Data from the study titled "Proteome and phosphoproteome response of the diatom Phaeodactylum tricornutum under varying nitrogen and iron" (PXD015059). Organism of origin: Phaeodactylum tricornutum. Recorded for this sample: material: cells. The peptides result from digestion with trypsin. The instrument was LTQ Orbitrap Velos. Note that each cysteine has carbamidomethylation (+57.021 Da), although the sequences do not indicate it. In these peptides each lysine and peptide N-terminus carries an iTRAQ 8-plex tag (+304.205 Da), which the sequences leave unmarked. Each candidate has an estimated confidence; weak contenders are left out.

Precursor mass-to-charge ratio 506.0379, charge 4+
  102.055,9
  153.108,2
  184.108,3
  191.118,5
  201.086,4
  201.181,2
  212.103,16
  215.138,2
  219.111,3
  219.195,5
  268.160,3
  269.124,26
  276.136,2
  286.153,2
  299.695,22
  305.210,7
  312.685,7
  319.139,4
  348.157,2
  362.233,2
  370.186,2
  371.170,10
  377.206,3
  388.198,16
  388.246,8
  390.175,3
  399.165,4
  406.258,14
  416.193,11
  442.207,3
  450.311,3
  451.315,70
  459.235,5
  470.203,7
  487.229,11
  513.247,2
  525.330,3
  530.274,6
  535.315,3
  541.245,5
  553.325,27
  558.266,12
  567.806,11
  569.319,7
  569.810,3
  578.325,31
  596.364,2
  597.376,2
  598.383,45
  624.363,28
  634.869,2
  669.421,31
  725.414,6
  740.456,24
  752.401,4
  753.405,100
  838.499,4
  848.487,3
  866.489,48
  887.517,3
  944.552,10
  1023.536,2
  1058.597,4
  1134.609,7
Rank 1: TFAEIPNGFAAFK
Match probability: 99%
PTMs: only the fixed ones
Formula: C82[13C]14H145N21[15N]2O24
Calculated mass: 2020.1243 Da
Share of listed intensity explained: 82%
Cleavages seen: 12 of 12
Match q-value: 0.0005
Observed mass: 2020.122 Da
Annotation: b(4) at 753.41; y(1) at 451.32; b(5) at 866.49; y(2) at 598.38; y(8)++ at 578.33; y(3) at 669.42; b(3) at 624.36; b(2) at 553.33; internal PNG at 269.12; y(4) at 740.46; y(2)++ at 299.70; internal PN at 212.10; b(1) at 406.26; internal PNGFAA at 558.27; internal PNGFA at 487.23; internal PNGF at 416.19; y(6) at 944.55; imm E at 102.06; b(8) at 1134.61; tag ion at 305.21; a(4) at 725.41; internal FA-CO at 191.12; internal AE at 201.09; y(7) at 1058.60; internal NGF at 319.14; a(5) at 838.50; internal FA at 219.11; a(2) at 525.33; y(5) at 887.52; y(8)-NH3++ at 569.81; internal PN-CO at 184.11; b(2)-H2O at 535.32; internal NGFA at 390.18; b(5)-H2O at 848.49; y(9)++ at 634.87; a(3) at 596.36